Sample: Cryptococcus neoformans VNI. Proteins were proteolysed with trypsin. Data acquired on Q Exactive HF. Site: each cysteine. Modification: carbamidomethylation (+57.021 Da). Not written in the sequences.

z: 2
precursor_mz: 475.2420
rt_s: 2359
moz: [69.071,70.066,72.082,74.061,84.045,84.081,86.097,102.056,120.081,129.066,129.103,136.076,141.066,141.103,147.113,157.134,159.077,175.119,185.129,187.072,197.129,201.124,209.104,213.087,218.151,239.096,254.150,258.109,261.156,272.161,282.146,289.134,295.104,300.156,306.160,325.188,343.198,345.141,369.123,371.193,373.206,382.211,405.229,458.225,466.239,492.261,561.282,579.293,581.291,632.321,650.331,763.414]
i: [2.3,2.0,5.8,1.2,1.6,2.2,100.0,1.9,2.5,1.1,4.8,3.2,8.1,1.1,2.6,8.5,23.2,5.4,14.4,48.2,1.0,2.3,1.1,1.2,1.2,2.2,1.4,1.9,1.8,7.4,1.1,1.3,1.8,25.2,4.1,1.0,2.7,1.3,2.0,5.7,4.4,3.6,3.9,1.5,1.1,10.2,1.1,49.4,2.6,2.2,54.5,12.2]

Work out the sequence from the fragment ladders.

Charge 2+ and m/z 475.2420 put the neutral mass of the precursor at 948.469 Da.

Reading the y ions from the C-terminus, with water plus a proton (19.018) as the start:
y1 175.119: +156.101 = R
y2 306.160: +131.041 = M
y3 405.229: +99.069 = V
y4 492.261: +87.032 = S
y5 579.293: +87.032 = S
y6 650.331: +71.038 = A
y7 763.414: +113.083 = L/I
The gap from the last y ion to the whole peptide (MH+) is 186.06, which corresponds to tentatively W, or A + D, or E + G, order unknown

b series, N-terminal residue first, counted from a proton (1.007):
b(n) 187.072: +186.065 = tentatively W, or A + D, or E + G, order unknown
b(n) 300.156: +113.084 = L/I
b(n) 371.193: +71.037 = A
b(n) 458.225: +87.032 = S

These singly charged ions give only part of the sequence: [gap 186.065]LASSVMR. L is written for L/I.

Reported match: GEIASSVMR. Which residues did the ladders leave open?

GE weighs 186.064, for the gap of 186.065.
The peptide's calculated mass is 948.470 Da.

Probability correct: 99%
Peak assignments:
72.082: immonium V
84.045: immonium E-H2O
86.097: immonium L/I
102.056: immonium E
157.134: internal IA-CO
159.077: a2
175.119: y1
185.129: internal IA
187.072: b2
272.161: a3
282.146: b3-H2O
289.134: y2-NH3
300.156: b3
306.160: y2
343.198: a4
371.193: b4
373.206: y7-H2O^2
382.211: y7^2
405.229: y3
458.225: b5
466.239: prec-H2O^2
492.261: y4
561.282: y5-H2O
579.293: y5
632.321: y6-H2O
650.331: y6
763.414: y7